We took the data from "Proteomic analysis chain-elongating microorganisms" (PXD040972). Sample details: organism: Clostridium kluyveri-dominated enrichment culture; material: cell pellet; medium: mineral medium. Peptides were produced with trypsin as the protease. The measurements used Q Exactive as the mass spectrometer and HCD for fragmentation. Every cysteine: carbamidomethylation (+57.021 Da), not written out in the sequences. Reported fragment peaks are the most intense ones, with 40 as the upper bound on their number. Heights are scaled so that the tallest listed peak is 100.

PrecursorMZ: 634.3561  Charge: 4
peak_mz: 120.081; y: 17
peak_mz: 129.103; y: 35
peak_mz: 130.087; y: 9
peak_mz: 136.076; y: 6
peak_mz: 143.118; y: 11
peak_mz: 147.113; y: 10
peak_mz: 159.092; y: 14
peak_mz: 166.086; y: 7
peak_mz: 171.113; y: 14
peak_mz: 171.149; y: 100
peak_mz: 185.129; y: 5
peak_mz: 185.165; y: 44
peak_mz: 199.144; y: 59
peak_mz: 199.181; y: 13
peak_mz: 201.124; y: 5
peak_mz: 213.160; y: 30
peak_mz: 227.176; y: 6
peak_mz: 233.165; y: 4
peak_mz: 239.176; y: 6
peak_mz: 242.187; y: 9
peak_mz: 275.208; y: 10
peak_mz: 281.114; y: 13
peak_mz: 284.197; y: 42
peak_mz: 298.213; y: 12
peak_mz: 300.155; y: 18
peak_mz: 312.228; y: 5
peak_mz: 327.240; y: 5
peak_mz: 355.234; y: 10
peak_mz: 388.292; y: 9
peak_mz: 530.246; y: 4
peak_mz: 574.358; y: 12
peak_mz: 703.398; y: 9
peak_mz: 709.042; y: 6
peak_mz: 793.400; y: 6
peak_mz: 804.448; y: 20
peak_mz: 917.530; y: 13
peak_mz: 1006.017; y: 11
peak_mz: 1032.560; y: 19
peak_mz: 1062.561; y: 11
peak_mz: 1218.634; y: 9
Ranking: {"VVVLLGQNHDKLWDITEGELKK": 0.99}
Modifications: none
Monoisotopic mass: 2533.3904 Da
Error: +1.9 ppm
Explained intensity: 86%
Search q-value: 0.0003
Peaks accounted for: y1-H2O at 129.10, y1-NH3 at 130.09, int LG-CO at 143.12, y1 at 147.11, imm. W at 159.09, int LG at 171.11, a2 at 171.15, int VL-CO at 185.17, b2 at 199.14, int LL-CO at 199.18, int VL at 213.16, int LL at 227.18, int KL at 242.19, y2 at 275.21, int LLG at 284.20, b3 at 298.21, int GEL at 300.16, int VVL at 312.23, y3 at 388.29, y5 at 574.36, y6 at 703.40, y7 at 804.45, y8 at 917.53, y17++ at 1006.02, y9 at 1032.56, y18++ at 1062.56, y10 at 1218.63